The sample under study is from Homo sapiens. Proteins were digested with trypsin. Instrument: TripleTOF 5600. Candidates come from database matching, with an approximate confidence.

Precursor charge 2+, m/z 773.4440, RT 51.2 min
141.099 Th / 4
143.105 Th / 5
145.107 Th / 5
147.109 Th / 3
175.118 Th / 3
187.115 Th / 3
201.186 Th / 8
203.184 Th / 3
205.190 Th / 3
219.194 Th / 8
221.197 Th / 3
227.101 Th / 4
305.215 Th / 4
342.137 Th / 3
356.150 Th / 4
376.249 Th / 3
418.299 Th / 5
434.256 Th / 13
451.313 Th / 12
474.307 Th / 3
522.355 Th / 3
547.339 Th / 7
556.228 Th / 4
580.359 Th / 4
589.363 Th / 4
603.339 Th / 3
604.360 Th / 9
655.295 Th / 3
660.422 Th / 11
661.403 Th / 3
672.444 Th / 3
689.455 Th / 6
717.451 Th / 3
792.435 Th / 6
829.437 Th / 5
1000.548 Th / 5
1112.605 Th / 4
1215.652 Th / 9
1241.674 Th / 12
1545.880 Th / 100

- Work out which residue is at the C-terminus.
  Arginine, symbol R.

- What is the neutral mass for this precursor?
  A neutral mass of 1544.873 Da follows from (m/z − 1.00728) × 2.

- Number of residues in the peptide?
  The peptide has 11 residues.

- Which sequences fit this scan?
  (itraq8)-ELGLPEELVSR - 0.99

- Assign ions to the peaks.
  175.118 y_1, 305.215 tag ion, 434.256 b_1, 474.307 y_4, 547.339 b_2, 603.339 y_5, 604.360 b_3, 717.451 b_4, 829.437 y_7, 1545.880 precursor

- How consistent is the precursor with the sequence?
  Computed m/z 773.4431, giving +1.1 ppm error.

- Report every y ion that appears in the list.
  y1, y4, y5 and y7.

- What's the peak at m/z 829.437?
  m/z 829.437 is due to y_7, that is, the last 7 residues (PEELVSR), charge 1+.

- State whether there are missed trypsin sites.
  None.